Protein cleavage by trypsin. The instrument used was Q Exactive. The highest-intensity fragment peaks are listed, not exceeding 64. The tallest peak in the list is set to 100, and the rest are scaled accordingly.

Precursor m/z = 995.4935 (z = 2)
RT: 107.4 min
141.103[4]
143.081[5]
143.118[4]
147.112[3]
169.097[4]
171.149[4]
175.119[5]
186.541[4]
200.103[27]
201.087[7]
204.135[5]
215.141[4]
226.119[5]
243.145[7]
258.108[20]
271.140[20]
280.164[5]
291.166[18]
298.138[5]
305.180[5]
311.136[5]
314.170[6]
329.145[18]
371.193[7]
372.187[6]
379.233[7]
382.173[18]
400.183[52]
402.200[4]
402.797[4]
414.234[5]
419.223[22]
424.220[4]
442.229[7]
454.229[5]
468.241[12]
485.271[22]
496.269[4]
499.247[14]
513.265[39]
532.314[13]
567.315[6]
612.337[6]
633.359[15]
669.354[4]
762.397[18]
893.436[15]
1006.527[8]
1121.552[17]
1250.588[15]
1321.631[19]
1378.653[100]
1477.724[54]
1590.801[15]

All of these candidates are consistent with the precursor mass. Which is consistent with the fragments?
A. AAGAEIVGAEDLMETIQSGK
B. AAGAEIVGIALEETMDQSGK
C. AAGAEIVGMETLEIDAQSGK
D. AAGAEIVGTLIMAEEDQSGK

Select A (AAGAEIVGAEDLMETIQSGK). Matched b and y ions per candidate: 22 for A, 15 for B, 15 for C and 15 for D.

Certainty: 99%
Peak assignments:
147.11 → y1
204.14 → y2
291.17 → y3
419.22 → y4
532.31 → y5
633.36 → y6
762.40 → y7
893.44 → y8
1006.53 → y9
1121.55 → y10
1250.59 → y11
1321.63 → y12
1378.65 → y13
1477.72 → y14
1590.80 → y15
143.08 → b2
200.10 → b3
271.14 → b4
400.18 → b5
513.27 → b6
612.34 → b7
669.35 → b8
402.20 → y4-NH3
382.17 → b5-H2O
243.15 → a4
372.19 → a5
485.27 → a6
201.09 → int AE
258.11 → int GAE
314.17 → int AEI
329.15 → int AGAE
371.19 → int GAEI